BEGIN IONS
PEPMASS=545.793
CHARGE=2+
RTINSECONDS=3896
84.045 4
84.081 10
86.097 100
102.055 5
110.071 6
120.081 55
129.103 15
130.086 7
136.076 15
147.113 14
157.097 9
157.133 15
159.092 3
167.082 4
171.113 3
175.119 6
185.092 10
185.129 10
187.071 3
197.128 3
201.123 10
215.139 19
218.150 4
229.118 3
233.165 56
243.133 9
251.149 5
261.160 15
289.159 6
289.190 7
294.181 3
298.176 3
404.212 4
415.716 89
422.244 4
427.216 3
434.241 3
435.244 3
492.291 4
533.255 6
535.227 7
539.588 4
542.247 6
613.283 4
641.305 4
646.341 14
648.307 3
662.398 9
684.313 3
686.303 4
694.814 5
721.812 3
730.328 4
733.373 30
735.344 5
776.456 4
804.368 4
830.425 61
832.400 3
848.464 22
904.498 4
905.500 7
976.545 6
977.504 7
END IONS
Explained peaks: 147.113 [y1]; 218.150 [y2]; 289.190 [y3]; 404.212 [y4]; 533.255 [y5]; 646.341 [y6]; 733.373 [y7]; 830.425 [y8]; 415.716 [y8^2]; 261.160 [b2]; 129.103 [y1-H2O]; 130.086 [y1-NH3]; 201.123 [y2-NH3]; 233.165 [a2]; 157.097 [int(PS-CO)]; 167.082 [int(PS-H2O)]; 185.092 [int(PS)]; 187.071 [int(DA)]; 215.139 [int(LE-CO)]; 243.133 [int(LE)]; 298.176 [int(PSL)]; 427.216 [int(PSLE)]; 542.247 [int(PSLED)]; 613.283 [int(PSLEDA)]; 84.045 [imm E-H2O]; 84.081 [imm K-NH3]; 86.097 [imm L/I]; 102.055 [imm E]; 120.081 [imm F]
Peptide call: LFPSLEDAAK
Conf.: 99%
Modified residues: none; Cleavages seen: 8 of 9; Order not shown by the fragments: L1-F2

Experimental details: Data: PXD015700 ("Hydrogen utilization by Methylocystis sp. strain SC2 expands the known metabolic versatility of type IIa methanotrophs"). Sample source (organism): Methylocystis hydrogenophila. Digestion protease: trypsin. Which instrument? Q Exactive.